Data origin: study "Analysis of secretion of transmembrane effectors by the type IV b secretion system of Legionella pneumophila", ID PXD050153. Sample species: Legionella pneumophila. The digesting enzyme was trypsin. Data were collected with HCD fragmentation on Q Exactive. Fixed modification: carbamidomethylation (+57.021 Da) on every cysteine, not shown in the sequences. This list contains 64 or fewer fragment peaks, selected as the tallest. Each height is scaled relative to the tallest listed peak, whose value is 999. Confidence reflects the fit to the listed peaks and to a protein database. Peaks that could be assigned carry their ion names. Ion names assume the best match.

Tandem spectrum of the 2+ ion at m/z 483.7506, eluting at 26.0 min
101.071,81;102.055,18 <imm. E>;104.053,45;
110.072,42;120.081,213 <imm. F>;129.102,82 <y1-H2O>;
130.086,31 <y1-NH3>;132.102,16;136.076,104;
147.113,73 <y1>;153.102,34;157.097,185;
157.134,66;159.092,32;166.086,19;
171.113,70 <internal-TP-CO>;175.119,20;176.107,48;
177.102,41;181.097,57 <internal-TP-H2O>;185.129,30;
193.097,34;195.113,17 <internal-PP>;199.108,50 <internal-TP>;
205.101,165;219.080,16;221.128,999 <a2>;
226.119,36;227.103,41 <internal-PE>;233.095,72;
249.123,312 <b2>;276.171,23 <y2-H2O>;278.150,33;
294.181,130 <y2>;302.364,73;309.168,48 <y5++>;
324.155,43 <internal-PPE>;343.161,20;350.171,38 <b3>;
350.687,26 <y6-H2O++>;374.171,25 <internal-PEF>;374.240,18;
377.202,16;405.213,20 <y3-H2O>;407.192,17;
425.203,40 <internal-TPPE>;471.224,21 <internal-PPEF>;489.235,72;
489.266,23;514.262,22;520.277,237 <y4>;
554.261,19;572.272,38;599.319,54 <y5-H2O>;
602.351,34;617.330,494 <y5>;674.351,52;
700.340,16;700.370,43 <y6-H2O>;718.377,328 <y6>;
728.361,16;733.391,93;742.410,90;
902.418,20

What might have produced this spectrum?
{"TFTPPEFK": "confident, 99%"}
Another precursor seems to contribute: LATMEAMWHTEK [z=3] - 185.129 b2, 377.202 y3, 514.262 y4, 700.340 y5, 902.418 y7